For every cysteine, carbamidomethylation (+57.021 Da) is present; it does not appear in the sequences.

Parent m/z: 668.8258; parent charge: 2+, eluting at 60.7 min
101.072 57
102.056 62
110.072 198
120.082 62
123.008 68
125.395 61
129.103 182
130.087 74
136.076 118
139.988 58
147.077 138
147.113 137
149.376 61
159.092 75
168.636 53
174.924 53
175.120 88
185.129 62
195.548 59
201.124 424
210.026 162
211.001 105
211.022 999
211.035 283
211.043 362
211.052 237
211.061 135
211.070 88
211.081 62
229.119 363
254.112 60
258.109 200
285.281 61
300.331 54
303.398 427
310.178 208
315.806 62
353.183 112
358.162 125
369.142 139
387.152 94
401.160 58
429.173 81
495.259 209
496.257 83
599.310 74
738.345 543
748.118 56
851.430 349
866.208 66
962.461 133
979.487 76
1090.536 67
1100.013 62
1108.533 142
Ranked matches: {"VEEQLAGDGQYK": "99%"}
Modified residues: none; Elemental formula: C57H89N15O22; Monoisotopic mass: 1335.6307 Da; Error: +4.8 ppm; Explained intensity: 42%; Bonds covered: 7 of 11; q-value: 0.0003; Protein's organism: Drosophila melanogaster; Neutral mass: 1335.637 Da; Stretches of unproven order: V1-E2, A6-D8, G9-Q10
Peak assignments: imm(Q) = 101.072 | imm(E) = 102.056 | y1-H2O = 129.103 | y1-NH3 = 130.087 | imm(Y) = 136.076 | y1 = 147.113 | a2 = 201.124 | b2 = 229.119 | y2 = 310.178 | b3 = 358.162 | int(EEQ-H2O) = 369.142 | int(EEQ) = 387.152 | y4 = 495.259 | b5 = 599.310 | y7 = 738.345 | y8 = 851.430 | y9-NH3 = 962.461 | y9 = 979.487 | y10 = 1108.533

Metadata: Sampled organism(s): Drosophila melanogaster. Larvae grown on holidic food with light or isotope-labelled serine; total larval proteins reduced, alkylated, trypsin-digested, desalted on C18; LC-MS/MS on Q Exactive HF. The digest was prepared with trypsin. How were the ions fragmented? By HCD.